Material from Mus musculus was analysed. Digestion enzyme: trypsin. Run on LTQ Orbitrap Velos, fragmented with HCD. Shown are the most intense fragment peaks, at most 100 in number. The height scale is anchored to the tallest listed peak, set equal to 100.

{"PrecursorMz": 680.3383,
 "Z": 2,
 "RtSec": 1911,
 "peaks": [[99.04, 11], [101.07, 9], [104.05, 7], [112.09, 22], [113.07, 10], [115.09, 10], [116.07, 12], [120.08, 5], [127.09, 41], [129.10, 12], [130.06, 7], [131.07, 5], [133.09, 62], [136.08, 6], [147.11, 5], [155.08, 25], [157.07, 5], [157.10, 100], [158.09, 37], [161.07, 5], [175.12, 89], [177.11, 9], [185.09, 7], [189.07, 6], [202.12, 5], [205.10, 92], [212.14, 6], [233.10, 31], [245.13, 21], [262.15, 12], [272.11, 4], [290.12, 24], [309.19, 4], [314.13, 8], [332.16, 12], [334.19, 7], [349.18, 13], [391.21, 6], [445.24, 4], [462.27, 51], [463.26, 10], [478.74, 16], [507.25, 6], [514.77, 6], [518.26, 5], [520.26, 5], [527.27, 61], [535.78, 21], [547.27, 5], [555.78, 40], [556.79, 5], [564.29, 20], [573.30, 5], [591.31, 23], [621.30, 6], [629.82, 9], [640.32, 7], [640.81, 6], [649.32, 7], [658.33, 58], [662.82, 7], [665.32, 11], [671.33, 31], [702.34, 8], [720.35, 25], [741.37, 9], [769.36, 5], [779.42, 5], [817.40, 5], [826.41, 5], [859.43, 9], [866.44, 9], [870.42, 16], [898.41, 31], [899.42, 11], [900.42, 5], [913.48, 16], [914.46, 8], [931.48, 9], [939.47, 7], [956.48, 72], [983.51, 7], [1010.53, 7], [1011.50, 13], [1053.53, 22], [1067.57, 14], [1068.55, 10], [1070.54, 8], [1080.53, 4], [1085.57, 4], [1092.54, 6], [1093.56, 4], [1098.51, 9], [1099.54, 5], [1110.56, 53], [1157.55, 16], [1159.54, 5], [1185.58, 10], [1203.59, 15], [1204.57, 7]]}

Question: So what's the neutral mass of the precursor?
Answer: A neutral mass of 1358.662 Da follows from (m/z − 1.00728) × 2.

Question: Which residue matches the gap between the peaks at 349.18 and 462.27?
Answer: They sit 113.09 apart, and that matches leucine or isoleucine (L/I) (residue mass 113.08).

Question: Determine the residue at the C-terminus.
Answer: R, arginine.

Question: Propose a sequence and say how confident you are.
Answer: (pyro)-QLRC(cam)IDEISSR (firm)

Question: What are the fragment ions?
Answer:
| m/z | ion |
|---|---|
| 101.07 | imm Q |
| 112.09 | imm R-NH3 |
| 158.09 | y1-NH3 |
| 175.12 | y1 |
| 245.13 | y2-NH3 |
| 262.15 | y2 |
| 332.16 | y3-NH3 |
| 349.18 | y3 |
| 445.24 | y4-NH3 |
| 462.27 | y4 |
| 573.30 | y5-H2O |
| 591.31 | y5 |
| 671.33 | p-H2O^2+ |
| 741.37 | a6 |
| 769.36 | b6 |
| 870.42 | a7 |
| 898.41 | b7 |
| 1011.50 | b8 |
| 1098.51 | b9 |